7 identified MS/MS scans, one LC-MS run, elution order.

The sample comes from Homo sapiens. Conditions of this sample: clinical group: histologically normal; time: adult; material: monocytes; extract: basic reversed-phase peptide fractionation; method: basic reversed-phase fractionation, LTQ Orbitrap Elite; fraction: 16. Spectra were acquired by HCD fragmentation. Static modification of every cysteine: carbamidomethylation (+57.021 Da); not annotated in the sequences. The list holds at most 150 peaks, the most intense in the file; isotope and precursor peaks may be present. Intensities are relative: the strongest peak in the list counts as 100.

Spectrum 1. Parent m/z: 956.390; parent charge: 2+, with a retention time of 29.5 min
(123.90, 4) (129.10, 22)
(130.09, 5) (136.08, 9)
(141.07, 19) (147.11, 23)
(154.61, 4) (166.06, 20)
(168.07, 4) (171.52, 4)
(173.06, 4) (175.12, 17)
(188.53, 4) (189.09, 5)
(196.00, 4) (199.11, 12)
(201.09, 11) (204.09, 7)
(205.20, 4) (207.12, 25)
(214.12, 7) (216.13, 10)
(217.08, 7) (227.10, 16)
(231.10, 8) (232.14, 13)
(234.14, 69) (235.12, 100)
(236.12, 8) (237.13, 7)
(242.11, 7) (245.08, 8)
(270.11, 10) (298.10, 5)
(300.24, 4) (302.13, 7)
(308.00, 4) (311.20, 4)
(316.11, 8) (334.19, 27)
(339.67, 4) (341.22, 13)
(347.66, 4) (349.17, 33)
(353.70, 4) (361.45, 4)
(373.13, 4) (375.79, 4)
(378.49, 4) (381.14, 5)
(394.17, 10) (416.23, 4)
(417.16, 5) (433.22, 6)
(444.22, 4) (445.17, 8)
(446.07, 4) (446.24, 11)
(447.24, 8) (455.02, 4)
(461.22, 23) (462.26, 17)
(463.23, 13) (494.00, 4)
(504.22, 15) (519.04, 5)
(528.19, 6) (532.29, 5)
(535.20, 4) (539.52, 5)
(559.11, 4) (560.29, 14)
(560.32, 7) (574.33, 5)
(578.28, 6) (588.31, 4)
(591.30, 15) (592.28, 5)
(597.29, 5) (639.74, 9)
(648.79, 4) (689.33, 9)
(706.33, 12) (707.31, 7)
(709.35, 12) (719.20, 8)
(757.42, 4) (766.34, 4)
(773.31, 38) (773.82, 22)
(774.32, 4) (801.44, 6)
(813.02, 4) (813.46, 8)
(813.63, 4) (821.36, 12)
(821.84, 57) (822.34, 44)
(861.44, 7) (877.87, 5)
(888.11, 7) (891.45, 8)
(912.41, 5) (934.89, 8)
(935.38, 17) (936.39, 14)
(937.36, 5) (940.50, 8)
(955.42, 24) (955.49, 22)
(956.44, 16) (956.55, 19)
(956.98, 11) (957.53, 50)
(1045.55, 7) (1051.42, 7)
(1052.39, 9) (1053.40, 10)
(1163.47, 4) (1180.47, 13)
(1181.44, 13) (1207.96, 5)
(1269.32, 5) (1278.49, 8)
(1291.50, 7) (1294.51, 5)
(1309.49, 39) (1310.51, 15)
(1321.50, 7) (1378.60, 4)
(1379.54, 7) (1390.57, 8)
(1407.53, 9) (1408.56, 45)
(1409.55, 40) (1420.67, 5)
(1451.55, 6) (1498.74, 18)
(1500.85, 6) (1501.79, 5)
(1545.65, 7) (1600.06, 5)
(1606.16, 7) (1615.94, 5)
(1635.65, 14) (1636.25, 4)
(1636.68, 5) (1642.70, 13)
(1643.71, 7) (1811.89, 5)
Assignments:
ion	m/z
y1	147.11
y2	234.14
y3	349.17
y4	462.26
y5	591.30
y6	706.33
y7	821.36
y9	1051.42
y10	1180.47
y11	1309.49
y12	1408.56
y13	1545.65
y13++	773.31
y14	1642.70
y14++	821.84
b1	141.07
b2	270.11
b4	504.22
b11	1321.50
y1-H2O	129.10
y1-NH3	130.09
y2-H2O	216.13
y11-H2O	1291.50
y12-H2O	1390.57
a2	242.11
internal PHV	334.19
internal EPHV	463.23
internal PHVEE	592.28
internal PHVEED	707.31
y13++ iso1	773.82
y13++ iso2	774.32
y14++ iso1	822.34
y12 iso1	1409.55
y14 iso1	1643.71
Peptide call: (+43.01)-PEPHVEEDDDDELDSK
Conf.: 99%
Modifications: carbamylation on the N-terminus
Explained intensity: 40%
Protein's organism: Homo sapiens

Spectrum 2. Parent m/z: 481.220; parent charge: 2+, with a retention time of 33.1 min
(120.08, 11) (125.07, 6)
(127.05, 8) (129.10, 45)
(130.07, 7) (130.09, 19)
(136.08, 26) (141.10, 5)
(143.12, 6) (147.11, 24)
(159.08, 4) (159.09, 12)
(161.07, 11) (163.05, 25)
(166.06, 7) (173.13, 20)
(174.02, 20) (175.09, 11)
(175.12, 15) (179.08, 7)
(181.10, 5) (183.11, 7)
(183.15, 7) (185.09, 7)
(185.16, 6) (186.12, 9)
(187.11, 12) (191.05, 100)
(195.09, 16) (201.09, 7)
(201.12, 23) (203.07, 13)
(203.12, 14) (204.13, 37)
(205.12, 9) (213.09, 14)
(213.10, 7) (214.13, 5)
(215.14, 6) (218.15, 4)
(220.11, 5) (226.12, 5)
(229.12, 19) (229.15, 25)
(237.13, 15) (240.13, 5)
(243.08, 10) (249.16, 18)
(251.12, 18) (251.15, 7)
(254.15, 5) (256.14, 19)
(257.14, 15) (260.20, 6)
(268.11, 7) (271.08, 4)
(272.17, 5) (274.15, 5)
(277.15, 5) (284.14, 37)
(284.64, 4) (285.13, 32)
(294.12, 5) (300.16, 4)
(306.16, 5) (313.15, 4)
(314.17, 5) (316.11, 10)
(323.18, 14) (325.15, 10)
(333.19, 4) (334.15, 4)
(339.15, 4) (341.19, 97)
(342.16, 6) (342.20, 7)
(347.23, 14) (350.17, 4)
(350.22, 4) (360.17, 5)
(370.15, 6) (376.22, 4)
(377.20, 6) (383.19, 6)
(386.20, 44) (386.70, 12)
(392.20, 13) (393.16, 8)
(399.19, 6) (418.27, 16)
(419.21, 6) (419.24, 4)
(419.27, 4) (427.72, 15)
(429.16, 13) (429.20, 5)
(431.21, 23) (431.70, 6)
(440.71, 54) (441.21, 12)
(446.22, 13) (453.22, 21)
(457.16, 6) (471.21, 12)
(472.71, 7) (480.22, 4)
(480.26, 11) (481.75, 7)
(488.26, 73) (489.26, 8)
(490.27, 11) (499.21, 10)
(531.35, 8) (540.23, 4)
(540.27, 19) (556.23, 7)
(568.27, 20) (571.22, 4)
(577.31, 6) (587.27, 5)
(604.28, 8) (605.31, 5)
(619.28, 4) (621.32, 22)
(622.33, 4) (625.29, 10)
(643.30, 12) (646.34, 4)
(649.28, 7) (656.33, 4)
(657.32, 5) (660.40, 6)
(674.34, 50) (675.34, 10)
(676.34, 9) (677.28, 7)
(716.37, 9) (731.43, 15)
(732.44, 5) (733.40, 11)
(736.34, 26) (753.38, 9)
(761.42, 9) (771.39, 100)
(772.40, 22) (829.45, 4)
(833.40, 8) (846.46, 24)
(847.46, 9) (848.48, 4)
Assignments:
ion	m/z
y1	147.11
y2	204.13
y3	341.19
y4	488.26
y5	674.34
y6	771.39
y6++	386.20
b1	191.05
y1-H2O	129.10
y1-NH3	130.09
y2-H2O	186.12
y2-NH3	187.11
y3-H2O	323.18
y5-NH3	657.32
a1	163.05
parent-NH3++	472.71
internal FHG	342.16
internal PWF	431.21
internal WFH	471.21
internal PWFH	568.27
internal PWFHG	625.29
immonium F	120.08
immonium W	159.09
y3 iso1	342.20
y6++ iso1	386.70
y4 iso1	489.26
y5 iso1	675.34
y6 iso1	772.40
Peptide call: (+43.01)-M(+15.99)PWFHGK
Conf.: 99%
Modifications: carbamylation on the N-terminus and oxidation on M1
Explained intensity: 40%

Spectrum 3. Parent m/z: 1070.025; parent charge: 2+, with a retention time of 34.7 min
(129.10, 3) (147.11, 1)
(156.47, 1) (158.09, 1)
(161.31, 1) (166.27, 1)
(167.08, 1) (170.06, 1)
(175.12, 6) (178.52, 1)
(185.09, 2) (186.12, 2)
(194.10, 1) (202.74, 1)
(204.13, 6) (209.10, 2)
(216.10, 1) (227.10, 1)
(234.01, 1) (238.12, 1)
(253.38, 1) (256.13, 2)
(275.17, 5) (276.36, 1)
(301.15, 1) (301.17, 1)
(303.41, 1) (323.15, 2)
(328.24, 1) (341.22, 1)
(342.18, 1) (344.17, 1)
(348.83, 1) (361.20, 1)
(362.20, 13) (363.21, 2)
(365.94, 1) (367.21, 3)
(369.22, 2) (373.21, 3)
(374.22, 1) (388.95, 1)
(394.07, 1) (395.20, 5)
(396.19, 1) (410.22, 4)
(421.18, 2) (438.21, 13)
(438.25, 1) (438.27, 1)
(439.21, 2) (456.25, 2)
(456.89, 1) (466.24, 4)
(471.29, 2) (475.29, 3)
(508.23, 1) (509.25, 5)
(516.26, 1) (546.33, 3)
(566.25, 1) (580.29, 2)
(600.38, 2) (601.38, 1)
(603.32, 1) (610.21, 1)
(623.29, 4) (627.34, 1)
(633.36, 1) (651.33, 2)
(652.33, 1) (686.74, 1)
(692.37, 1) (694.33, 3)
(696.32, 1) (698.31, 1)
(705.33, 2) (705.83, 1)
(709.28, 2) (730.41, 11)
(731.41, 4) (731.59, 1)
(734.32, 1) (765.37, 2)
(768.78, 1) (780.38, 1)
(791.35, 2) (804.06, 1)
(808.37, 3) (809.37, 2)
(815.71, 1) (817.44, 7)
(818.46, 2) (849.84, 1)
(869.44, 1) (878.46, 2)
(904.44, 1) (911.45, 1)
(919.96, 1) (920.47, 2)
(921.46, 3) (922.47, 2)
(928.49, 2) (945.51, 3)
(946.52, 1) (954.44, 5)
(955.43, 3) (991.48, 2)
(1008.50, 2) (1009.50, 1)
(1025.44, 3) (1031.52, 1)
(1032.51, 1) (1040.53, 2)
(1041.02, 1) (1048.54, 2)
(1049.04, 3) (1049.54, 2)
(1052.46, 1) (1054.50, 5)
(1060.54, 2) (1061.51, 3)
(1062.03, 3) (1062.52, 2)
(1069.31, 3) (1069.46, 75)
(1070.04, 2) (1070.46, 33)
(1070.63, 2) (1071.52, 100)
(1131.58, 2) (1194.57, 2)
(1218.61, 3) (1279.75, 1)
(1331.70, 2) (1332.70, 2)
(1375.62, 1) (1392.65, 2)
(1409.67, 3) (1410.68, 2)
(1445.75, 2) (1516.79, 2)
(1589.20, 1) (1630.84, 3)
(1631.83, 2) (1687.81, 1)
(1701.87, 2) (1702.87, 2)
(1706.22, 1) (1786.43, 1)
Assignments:
ion	m/z
y1	147.11
y2	204.13
y3	275.17
y4	362.20
y5	475.29
y6	546.33
y7	633.36
y8	730.41
y9	817.44
y10	945.51
y11	1060.54
y12	1131.58
y13	1218.61
y14	1331.70
y15	1445.75
y16	1516.79
y17	1630.84
y18	1701.87
y19++	919.96
b3	301.15
b4	438.21
b5	509.25
b6	623.29
b7	694.33
b8	808.37
b9	921.46
b10	1008.50
b12	1194.57
b14	1409.67
b14++	705.33
y1-H2O	129.10
y2-H2O	186.12
y10-NH3	928.49
y19-NH3++	911.45
b2-H2O	170.06
b8-NH3	791.35
b9-NH3	904.44
b10-NH3	991.48
b14-NH3	1392.65
b14-H2O++	696.32
a4	410.22
a8	780.38
parent-NH3++	1061.51
parent++	1070.04
internal SP-H2O	167.08
internal SP	185.09
internal HA	209.10
internal QS	216.10
internal PSA-H2O	238.12
internal PSA	256.13
internal HAN	323.15
internal PSAL	369.22
internal PSALS	456.25
y4 iso1	363.21
b4 iso1	439.21
b14++ iso1	705.83
y8 iso1	731.41
b8 iso1	809.37
b9 iso1	922.47
y10 iso1	946.52
b10 iso1	1009.50
y14 iso1	1332.70
b14 iso1	1410.68
y17 iso1	1631.83
y18 iso1	1702.87
Peptide call: (+43.01)-SGLHANANLSADQSPSALSAGK
Conf.: 99%
Modifications: carbamylation on the N-terminus
Explained intensity: 34%
Protein's organism: Homo sapiens

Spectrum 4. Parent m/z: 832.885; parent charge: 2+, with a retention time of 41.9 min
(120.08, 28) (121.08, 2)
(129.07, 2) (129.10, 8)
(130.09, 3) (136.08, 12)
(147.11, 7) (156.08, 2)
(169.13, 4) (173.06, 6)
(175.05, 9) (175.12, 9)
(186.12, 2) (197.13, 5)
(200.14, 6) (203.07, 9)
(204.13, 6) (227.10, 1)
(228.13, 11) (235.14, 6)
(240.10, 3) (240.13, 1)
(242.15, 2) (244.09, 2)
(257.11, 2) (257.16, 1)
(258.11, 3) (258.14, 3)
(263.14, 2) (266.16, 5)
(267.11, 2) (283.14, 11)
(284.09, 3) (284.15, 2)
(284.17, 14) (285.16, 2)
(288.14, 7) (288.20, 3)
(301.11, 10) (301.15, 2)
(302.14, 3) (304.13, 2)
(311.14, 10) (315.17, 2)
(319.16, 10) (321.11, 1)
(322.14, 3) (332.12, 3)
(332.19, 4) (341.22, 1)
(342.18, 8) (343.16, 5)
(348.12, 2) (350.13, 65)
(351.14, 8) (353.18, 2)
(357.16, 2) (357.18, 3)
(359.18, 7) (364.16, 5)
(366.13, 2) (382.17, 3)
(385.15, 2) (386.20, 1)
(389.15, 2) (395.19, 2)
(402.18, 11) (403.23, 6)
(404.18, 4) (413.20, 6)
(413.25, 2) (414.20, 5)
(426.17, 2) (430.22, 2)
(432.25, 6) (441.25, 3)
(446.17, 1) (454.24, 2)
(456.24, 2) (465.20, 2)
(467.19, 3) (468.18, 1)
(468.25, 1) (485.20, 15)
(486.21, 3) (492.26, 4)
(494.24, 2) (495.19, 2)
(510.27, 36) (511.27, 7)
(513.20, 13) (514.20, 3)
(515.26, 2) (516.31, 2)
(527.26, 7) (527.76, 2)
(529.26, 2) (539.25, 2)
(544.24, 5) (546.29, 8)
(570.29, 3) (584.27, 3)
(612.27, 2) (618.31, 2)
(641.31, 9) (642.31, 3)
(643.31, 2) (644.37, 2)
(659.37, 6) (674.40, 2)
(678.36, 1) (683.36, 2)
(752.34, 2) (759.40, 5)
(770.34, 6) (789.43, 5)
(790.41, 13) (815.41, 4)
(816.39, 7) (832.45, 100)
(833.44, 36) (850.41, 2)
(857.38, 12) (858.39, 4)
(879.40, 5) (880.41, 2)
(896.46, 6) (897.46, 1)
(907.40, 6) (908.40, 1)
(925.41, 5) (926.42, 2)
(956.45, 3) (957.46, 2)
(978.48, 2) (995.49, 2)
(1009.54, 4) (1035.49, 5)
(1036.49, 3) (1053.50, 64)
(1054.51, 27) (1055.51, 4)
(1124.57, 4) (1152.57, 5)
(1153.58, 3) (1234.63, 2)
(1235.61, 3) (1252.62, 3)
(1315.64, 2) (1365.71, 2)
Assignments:
ion	m/z
y1	147.11
y2	284.17
y4	510.27
y5	641.31
y6	770.34
y7	857.38
y8	956.45
y9	1053.50
y9++	527.26
y10	1152.57
y11	1315.64
b2	203.07
b3	350.13
b4	513.20
b5	612.27
y1-H2O	129.10
y1-NH3	130.09
y2-H2O	266.16
y4-H2O	492.26
y6-H2O	752.34
y9-H2O	1035.49
b3-H2O	332.12
b4-H2O	495.19
a3	322.14
a4	485.20
a5	584.27
internal VP-CO	169.13
internal VP	197.13
internal PE	227.10
internal YV-CO	235.14
internal YV	263.14
internal EH	267.11
internal FY-CO	283.14
internal FY	311.14
internal SEM	348.12
internal PEH	364.16
internal PVSE	413.20
internal DFY	426.17
internal PVSEM	544.24
immonium F	120.08
immonium Y	136.08
immonium F iso1	121.08
internal FY-CO iso1	284.15
b3 iso1	351.14
a4 iso1	486.21
y4 iso1	511.27
b4 iso1	514.20
y9++ iso1	527.76
y5 iso1	642.31
y5 iso2	643.31
y7 iso1	858.39
y8 iso1	957.46
y9-H2O iso1	1036.49
y9 iso1	1054.51
y9 iso2	1055.51
y10 iso1	1153.58
Peptide call: SDFYVPVSEMPEHK
Conf.: 99%
Modifications: none
Explained intensity: 51%
Protein's organism: Homo sapiens

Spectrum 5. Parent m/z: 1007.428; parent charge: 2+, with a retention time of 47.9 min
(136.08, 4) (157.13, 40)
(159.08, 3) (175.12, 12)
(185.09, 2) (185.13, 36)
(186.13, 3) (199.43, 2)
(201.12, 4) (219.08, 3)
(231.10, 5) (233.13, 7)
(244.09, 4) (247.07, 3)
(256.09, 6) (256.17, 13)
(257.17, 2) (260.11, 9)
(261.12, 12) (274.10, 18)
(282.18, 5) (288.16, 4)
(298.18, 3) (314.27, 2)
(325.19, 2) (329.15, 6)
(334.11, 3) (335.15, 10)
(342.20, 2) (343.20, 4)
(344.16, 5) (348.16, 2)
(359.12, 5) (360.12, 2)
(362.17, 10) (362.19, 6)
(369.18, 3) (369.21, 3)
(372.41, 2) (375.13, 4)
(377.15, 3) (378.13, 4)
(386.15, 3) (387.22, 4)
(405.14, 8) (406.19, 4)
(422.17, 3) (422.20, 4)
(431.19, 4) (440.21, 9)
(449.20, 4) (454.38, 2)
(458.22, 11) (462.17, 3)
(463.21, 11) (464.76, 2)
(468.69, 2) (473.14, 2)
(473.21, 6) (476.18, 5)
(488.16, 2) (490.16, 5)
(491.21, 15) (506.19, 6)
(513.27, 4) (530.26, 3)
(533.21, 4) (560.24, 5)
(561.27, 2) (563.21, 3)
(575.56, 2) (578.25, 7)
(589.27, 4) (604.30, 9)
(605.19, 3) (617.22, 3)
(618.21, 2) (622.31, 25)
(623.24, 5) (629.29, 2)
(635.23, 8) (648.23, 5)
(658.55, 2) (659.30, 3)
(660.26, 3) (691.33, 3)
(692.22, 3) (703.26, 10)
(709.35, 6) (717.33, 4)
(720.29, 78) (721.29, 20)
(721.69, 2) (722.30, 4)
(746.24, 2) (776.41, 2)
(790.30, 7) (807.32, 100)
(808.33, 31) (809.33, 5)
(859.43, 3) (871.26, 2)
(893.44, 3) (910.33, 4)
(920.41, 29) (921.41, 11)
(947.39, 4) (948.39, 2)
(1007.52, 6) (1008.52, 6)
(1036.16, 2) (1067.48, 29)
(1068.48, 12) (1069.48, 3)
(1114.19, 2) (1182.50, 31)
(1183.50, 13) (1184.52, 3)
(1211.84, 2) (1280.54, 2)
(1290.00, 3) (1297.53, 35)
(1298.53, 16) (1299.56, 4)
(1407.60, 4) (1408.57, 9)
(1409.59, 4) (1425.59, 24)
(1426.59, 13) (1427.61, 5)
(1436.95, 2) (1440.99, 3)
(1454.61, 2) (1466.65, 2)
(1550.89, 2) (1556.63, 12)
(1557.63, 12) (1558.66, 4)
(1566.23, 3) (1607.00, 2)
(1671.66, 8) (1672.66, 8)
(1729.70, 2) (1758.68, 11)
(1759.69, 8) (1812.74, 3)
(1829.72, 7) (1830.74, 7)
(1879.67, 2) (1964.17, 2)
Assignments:
ion	m/z
y1	175.12
y2	335.15
y3	406.19
y4	463.21
y5	623.24
y6	720.29
y7	807.32
y8	920.41
y9	1067.48
y10	1182.50
y11	1297.53
y12	1425.59
y13	1556.63
y14	1671.66
y15	1758.68
y16	1829.72
b2	185.13
b3	256.17
b4	343.20
b5	458.22
b6	589.27
b7	717.33
y6-NH3	703.26
y7-NH3	790.30
y12-NH3	1408.57
b4-H2O	325.19
b5-H2O	440.21
a2	157.13
internal AS	159.08
internal SP	185.09
internal IS	201.12
internal DM-CO	219.08
internal QD	244.09
internal DM	247.07
internal ASD-H2O	256.09
internal MQ	260.11
internal ASD	274.10
internal ISP	298.18
internal SDM	334.11
internal QDD	359.12
internal DMQ	375.13
internal DDF	378.13
internal PCGA	386.15
internal ASDM	405.14
internal SDMQ	462.17
internal DMQD	490.16
internal DDFI	491.21
internal QDDF	506.19
b2 iso1	186.13
b3 iso1	257.17
internal QDD iso1	360.12
y6 iso1	721.29
y6 iso2	722.30
y7 iso1	808.33
y7 iso2	809.33
y8 iso1	921.41
y9 iso1	1068.48
y9 iso2	1069.48
y10 iso1	1183.50
y11 iso1	1298.53
y12-NH3 iso1	1409.59
y12 iso1	1426.59
y13 iso1	1557.63
y14 iso1	1672.66
y15 iso1	1759.69
y16 iso1	1830.74
Peptide call: AIASDMQDDFISPCGACR
Conf.: 99%
Modifications: only the fixed ones
Explained intensity: 73%
Protein's organism: Homo sapiens

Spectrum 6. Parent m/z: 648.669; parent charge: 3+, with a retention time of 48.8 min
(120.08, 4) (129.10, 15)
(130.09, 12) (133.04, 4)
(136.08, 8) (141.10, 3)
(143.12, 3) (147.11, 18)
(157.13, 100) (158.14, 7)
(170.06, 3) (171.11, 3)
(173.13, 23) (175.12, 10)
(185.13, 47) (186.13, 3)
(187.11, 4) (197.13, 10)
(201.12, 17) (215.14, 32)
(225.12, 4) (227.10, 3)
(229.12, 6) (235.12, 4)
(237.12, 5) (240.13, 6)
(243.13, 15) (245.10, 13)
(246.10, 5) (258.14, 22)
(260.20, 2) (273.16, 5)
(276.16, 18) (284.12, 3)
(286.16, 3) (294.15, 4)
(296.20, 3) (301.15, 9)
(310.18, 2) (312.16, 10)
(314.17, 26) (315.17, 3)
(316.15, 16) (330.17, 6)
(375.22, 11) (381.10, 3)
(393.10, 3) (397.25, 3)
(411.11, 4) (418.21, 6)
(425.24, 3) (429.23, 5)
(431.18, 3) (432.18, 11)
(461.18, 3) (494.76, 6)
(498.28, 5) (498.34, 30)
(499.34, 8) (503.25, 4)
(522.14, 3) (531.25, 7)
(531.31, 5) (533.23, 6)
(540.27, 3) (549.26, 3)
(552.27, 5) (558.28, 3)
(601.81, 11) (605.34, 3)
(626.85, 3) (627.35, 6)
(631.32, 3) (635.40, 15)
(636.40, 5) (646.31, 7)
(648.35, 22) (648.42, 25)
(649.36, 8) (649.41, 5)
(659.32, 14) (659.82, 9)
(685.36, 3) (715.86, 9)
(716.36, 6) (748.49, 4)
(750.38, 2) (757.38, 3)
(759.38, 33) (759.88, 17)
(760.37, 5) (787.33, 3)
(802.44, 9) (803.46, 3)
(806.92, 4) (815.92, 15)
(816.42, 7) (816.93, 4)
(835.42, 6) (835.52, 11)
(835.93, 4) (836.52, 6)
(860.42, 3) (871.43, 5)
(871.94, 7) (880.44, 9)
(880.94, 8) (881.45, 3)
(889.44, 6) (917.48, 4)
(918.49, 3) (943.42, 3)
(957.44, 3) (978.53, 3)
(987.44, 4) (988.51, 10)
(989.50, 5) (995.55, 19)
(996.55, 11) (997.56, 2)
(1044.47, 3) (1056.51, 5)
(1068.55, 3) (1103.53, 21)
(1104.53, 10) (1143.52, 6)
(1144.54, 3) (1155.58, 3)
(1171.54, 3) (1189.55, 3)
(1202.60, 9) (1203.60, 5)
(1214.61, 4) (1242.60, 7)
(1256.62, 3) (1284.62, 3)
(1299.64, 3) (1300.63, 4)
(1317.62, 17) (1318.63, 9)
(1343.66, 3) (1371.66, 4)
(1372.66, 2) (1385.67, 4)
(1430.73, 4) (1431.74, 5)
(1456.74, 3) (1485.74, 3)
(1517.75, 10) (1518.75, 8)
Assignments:
ion	m/z
y1	147.11
y2	276.16
y3	375.22
y5	531.31
y7	802.44
y8	917.48
y9	988.51
y9++	494.76
y10	1103.53
y10++	552.27
y11	1202.60
y11++	601.81
y12	1317.62
y12++	659.32
y13++	715.86
y14	1517.75
y14++	759.38
y15++	815.92
y16++	880.44
b2	185.13
b3	314.17
y1-H2O	129.10
y1-NH3	130.09
y2-H2O	258.14
y14-H2O++	750.38
y15-H2O++	806.92
y16-H2O++	871.43
a2	157.13
internal IS-CO	173.13
internal IS	201.12
internal IE-CO	215.14
internal IE-H2O	225.12
internal LD	229.12
internal IE	243.13
internal EIS-H2O	312.16
internal SLD	316.15
internal EIS	330.17
internal ISLD	429.23
a2 iso1	158.14
b2 iso1	186.13
b3 iso1	315.17
y12++ iso1	659.82
y13++ iso1	716.36
y14++ iso1	759.88
y14++ iso2	760.37
y15++ iso1	816.42
y15++ iso2	816.93
y16++ iso1	880.94
y8 iso1	918.49
y9 iso1	989.50
y10 iso1	1104.53
y11 iso1	1203.60
y12 iso1	1318.63
y14 iso1	1518.75
Peptide call: AIEISLDVDADRDGVVEK
Conf.: 99%
Modifications: none
Explained intensity: 58%
Protein's organism: Homo sapiens

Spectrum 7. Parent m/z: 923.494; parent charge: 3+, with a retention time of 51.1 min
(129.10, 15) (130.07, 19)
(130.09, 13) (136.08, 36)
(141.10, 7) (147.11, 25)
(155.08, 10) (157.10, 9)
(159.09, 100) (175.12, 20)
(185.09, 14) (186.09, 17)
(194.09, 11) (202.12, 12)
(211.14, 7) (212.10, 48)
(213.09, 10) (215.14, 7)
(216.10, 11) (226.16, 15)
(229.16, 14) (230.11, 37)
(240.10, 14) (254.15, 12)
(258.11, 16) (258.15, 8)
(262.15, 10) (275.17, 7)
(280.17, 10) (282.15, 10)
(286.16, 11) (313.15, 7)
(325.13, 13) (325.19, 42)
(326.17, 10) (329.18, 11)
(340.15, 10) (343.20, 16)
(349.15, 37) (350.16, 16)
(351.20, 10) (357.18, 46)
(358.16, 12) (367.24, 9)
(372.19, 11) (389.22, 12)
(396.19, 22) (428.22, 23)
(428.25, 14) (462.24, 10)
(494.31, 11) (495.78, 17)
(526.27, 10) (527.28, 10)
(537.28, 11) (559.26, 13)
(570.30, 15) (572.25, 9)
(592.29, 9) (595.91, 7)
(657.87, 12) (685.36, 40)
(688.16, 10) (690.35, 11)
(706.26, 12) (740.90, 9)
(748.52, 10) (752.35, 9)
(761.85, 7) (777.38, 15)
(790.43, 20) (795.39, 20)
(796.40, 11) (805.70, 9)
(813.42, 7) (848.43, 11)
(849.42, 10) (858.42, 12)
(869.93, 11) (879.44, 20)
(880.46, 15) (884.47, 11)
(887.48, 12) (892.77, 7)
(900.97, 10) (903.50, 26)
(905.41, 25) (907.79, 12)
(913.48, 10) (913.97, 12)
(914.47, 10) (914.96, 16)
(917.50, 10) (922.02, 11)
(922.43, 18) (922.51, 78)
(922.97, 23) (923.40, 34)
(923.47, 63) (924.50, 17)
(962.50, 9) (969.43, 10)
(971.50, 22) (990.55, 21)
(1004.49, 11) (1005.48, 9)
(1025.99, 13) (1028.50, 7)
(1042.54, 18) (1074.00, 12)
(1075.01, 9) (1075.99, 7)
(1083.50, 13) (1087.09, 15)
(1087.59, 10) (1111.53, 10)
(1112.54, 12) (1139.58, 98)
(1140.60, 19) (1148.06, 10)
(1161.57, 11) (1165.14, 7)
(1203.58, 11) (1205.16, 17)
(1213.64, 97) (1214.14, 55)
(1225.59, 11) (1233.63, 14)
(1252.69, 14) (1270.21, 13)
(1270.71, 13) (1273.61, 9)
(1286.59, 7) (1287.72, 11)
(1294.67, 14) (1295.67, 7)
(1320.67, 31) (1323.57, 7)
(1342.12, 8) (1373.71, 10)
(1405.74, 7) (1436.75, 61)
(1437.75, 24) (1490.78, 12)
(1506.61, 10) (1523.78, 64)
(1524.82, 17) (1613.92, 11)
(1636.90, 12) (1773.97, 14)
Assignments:
ion	m/z
y6	685.36
y7	813.42
y8	884.47
y9	971.50
y10	1042.54
y11	1139.58
y11++	570.30
y12	1252.69
y14	1436.75
y15	1523.78
y16	1636.90
y17	1773.97
y17++	887.48
y21++	1087.09
y23++	1165.14
y24++	1213.64
y25++	1270.21
b2	230.11
b3	343.20
y24-NH3++	1205.16
b2-H2O	212.10
b2-NH3	213.09
b3-H2O	325.19
b3-NH3	326.17
b13-H2O++	657.87
a2	202.12
parent-H2O+++	917.50
internal PGV	254.15
internal PQS	313.15
internal LPGV	367.24
y21++ iso1	1087.59
y24++ iso1	1214.14
y25++ iso1	1270.71
y14 iso1	1437.75
Peptide call: QTLPGVLQGTHLSPSLPASAQPRPQST
Conf.: 90%
Modifications: none
Explained intensity: 33%
Protein's organism: Homo sapiens